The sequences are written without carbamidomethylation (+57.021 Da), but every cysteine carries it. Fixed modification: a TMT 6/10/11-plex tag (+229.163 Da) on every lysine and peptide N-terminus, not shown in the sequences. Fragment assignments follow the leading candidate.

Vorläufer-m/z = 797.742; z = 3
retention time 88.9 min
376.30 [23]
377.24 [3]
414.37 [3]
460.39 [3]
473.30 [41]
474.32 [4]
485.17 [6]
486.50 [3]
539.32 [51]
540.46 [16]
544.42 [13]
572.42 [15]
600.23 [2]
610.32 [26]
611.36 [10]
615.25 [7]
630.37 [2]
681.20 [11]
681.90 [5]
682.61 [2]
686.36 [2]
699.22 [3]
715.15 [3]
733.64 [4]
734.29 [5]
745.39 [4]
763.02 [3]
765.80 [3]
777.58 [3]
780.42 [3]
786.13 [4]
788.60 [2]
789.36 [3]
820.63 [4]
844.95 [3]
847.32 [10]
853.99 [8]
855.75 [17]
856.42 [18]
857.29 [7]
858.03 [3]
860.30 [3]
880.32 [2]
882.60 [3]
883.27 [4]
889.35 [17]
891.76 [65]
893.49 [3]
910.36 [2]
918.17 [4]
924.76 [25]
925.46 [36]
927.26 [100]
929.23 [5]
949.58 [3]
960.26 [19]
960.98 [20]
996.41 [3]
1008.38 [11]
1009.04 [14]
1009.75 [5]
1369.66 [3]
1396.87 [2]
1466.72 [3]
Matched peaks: 376.30 -> y(1), 377.24 -> y(1) 13C, 414.37 -> b(2), 485.17 -> b(3), 539.32 -> y(2), 540.46 -> y(2) 13C, 544.42 -> a(4), 572.42 -> b(4), 610.32 -> y(3), 611.36 -> y(3) 13C, 681.20 -> y(4), 763.02 -> b(12)^2, 780.42 -> b(6)-NH3, 847.32 -> b(14)-H2O^2 or b(14)-NH3^2, 855.75 -> b(14)^2, 891.76 -> b(15)^2, 910.36 -> y(14)^2, 925.46 -> b(7), 927.26 -> b(16)^2, 996.41 -> y(7), 1008.38 -> b(17)^2, 1369.66 -> y(10), 1466.72 -> y(11)
Match: LAASPQQPDEEEDAAAYK - 0.99
Formula: C98[13C]8H165N23[15N]2O37
Calculated monoisotopic mass: 2390.2007 Da
Cleavages seen: 11 of 17
From protein: Flagellar associated protein (PAPYR_10149, A0ABQ8U6K7)
Taxon: Paratrimastix pyriformis
Observed mass: 2390.204 Da
Residues the ladder does not order: L1-A2, P5-Q7, D9-E11, D13-A14

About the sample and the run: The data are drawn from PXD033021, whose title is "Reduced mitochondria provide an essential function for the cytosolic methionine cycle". The specimen is from Paratrimastix pyriformis. Experimental condition: material: cells; tmt channels: differential centrifugation subcellular fractions (LOPIT). Digested with trypsin. Fragmentation: CID; instrument: Orbitrap Fusion. Low-resolution MS/MS; allow 0.5 m/z on fragment masses.